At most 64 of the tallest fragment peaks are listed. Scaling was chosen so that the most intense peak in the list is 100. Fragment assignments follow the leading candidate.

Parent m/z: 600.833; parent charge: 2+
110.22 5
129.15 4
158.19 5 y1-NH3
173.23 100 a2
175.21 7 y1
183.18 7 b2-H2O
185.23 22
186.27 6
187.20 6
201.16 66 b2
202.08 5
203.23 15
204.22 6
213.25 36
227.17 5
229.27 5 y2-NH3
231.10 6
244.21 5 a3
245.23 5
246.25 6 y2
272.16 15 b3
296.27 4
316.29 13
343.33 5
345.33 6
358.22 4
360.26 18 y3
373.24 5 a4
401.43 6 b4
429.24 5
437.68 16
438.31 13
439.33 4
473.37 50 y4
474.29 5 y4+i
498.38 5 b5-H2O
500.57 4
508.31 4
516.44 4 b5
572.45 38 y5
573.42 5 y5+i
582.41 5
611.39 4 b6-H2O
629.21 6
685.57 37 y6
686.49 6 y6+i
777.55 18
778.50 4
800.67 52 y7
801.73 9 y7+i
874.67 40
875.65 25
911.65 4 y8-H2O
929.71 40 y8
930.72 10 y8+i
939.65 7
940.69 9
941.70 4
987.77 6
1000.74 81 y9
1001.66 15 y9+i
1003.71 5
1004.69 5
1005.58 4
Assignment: SLAEDLVLNAR
ID confidence: confident, 99%
Modifications: none
Formula: C51H89N15O18
Calculated monoisotopic mass: 1199.6510 Da
Share of listed intensity explained: 65%
Cleavages seen: 9 of 10
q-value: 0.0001
Source protein: Transcription regulator TrmB N-terminal domain-containing protein (DR_0005, Q9RYE4)
Position in protein: 118-128
Taxon: Deinococcus radiodurans
Precursor neutral mass: 1199.651 Da
Stretches of unproven order: S1-L2

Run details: Biological source: Deinococcus radiodurans R1 = ATCC 13939 = DSM 20539. The sample: strain: R1 (ATCC 13939); material: whole-cell lysate; genotype: wild type; treatment: 8-oxoG-modified RNA bait; medium: TGY; time: harvested at OD600 0.8; extract: RNA affinity pull-down eluate. Cleavage enzyme: trypsin. Fragmented by HCD. Fragments were measured at unit resolution, so match them within 0.5 m/z.